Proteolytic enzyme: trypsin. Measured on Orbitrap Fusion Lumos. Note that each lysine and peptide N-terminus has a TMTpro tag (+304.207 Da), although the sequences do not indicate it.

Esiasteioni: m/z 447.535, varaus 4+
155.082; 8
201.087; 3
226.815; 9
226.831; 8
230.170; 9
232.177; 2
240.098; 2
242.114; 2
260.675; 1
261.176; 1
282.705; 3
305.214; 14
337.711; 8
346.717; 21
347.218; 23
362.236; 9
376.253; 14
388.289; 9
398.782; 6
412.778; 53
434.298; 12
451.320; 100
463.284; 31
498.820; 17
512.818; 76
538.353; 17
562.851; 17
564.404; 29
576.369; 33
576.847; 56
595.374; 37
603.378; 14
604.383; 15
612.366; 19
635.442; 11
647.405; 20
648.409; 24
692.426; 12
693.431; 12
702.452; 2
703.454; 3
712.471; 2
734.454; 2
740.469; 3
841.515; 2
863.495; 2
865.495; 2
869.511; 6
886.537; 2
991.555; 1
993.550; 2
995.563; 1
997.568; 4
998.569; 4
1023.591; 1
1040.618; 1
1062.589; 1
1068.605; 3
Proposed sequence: SKAEQALK (secure, 98%)
Modified residues: only the fixed ones
Molecular formula: C61[13C]21H142N14[15N]6O22
Intensity explained: 47%
Backbone bonds with an ion: 5 of 7
Precursor neutral mass: 1786.111 Da
Residues the ladder does not order: S1-K2, A3-E4
Matched peaks:
155.082; 8 "unassigned"
201.087; 3 "internal-AE"
226.815; 9 "unassigned"
226.831; 8 "unassigned"
230.170; 9 "unassigned"
232.177; 2 "unassigned"
240.098; 2 "unassigned"
242.114; 2 "unassigned"
260.675; 1 "unassigned"
261.176; 1 "unassigned"
282.705; 3 "y2^2"
305.214; 14 "cleaved tag"
337.711; 8 "unassigned"
346.717; 21 "unassigned"
347.218; 23 "unassigned"
362.236; 9 "unassigned"
376.253; 14 "unassigned"
388.289; 9 "unassigned"
398.782; 6 "unassigned"
412.778; 53 "b2^2"
434.298; 12 "y1-NH3"
451.320; 100 "y1"
463.284; 31 "unassigned"
498.820; 17 "unassigned"
512.818; 76 "b4^2"
538.353; 17 "unassigned"
562.851; 17 "unassigned"
564.404; 29 "y2"
576.369; 33 "unassigned"
576.847; 56 "b5^2"
595.374; 37 "unassigned"
603.378; 14 "unassigned"
604.383; 15 "unassigned"
612.366; 19 "b6^2"
635.442; 11 "y3"
647.405; 20 "unassigned"
648.409; 24 "unassigned"
692.426; 12 "unassigned"
693.431; 12 "unassigned"
702.452; 2 "unassigned"
703.454; 3 "unassigned"
712.471; 2 "unassigned"
734.454; 2 "unassigned"
740.469; 3 "unassigned"
841.515; 2 "unassigned"
863.495; 2 "unassigned"
865.495; 2 "unassigned"
869.511; 6 "unassigned"
886.537; 2 "unassigned"
991.555; 1 "unassigned"
993.550; 2 "unassigned"
995.563; 1 "unassigned"
997.568; 4 "unassigned"
998.569; 4 "unassigned"
1023.591; 1 "unassigned"
1040.618; 1 "unassigned"
1062.589; 1 "unassigned"
1068.605; 3 "unassigned"